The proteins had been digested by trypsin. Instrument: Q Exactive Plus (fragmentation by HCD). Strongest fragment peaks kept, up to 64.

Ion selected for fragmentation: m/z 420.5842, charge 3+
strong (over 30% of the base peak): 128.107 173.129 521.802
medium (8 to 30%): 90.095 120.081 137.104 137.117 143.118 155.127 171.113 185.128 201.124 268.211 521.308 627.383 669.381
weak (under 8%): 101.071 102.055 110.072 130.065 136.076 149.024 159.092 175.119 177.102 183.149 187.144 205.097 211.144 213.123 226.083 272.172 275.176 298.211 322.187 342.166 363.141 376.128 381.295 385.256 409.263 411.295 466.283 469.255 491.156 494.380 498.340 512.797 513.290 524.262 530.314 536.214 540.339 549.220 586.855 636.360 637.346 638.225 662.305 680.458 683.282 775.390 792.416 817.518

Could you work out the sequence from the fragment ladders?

The 3+ precursor ion, m/z 420.5842, has neutral mass 1258.731 Da.

Stepping through the y ions from the C-terminus, beginning from water plus a proton (19.018):
y1 155.127: +136.109 = K(+8.01)
y2 268.211: +113.084 = L/I
y3 381.295: +113.084 = L/I
y4 494.380: +113.085 = L/I
y5 680.458: +186.078 = W
y6 817.518: +137.060 = H
Taking the last y ion from MH+ leaves 442.22 = a gap, left open

These steps get as far as [gap 442.22]HWLLLK[+8.0142], leaving the gaps open. I and L are not distinguished.

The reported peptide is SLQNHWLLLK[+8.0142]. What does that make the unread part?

442.22 = SLQN (calculated 442.218)
Its calculated mass is 1258.728 Da, and the precursor gives 1258.731.

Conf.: very high, 99%
Peaks accounted for: y1 (155.13), y2 (268.21), y3 (381.30), y4 (494.38), y5 (680.46), y6 (817.52), y6^2+ (409.26), y7^2+ (466.28), y8^2+ (530.31), y9^2+ (586.86), b2 (201.12), y1-H2O (137.12), y8-NH3^2+ (521.80), a2 (173.13), imm. Q (101.07), imm. H (110.07), imm. W (159.09)